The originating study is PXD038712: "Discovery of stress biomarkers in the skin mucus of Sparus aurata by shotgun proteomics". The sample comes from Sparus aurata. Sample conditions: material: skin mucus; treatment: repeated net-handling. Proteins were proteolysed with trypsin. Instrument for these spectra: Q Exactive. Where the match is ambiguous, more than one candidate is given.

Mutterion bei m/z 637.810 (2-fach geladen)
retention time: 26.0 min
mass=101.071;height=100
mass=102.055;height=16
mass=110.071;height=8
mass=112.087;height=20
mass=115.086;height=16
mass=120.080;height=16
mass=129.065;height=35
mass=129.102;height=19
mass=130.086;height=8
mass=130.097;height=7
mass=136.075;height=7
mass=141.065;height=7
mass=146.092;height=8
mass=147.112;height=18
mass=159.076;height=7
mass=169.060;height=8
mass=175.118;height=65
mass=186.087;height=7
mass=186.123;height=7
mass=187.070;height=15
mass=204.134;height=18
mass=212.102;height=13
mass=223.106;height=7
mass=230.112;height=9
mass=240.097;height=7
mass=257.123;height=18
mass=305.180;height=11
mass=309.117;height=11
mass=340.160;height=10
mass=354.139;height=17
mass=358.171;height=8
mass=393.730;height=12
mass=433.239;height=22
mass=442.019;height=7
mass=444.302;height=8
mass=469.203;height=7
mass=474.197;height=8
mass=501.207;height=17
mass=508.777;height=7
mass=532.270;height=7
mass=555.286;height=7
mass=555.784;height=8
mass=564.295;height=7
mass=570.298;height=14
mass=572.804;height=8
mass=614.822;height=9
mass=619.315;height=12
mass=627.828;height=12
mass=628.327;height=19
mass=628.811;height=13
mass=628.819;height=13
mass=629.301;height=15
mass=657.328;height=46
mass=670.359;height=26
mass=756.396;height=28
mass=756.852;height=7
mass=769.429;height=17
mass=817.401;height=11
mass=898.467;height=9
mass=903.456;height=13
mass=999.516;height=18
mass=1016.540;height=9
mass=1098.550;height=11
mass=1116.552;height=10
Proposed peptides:
1. EGANFVSHGATGK | 99%
Mods: none | Formula: C54H83N17O19 | Matched intensity: 34% | Bonds covered: 9 of 12 | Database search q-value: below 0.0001 | Source protein: Argininosuccinate synthase (ASS1, A0A671YR20) | Observed mass: 1273.605 Da | Order not fixed by the main ion series: E1-G2, A3-N4, G9-A10
Annotation:
* 657.33 = y7
* 756.40 = y8
* 433.24 = y5
* 129.10 = y1-H2O
* 204.13 = y2
* 147.11 = y1
* 501.21 = b5-H2O
* 354.14 = b4-H2O
* 102.06 = a1
* 120.08 = imm F
* 187.07 = b2
* 570.30 = y6
* 903.46 = y9
* 305.18 = y3
* 230.11 = a3
* 110.07 = imm H
* 169.06 = b2-H2O
* 130.09 = y1-NH3
* 186.12 = y2-H2O
* 240.10 = b3-H2O
* 159.08 = a2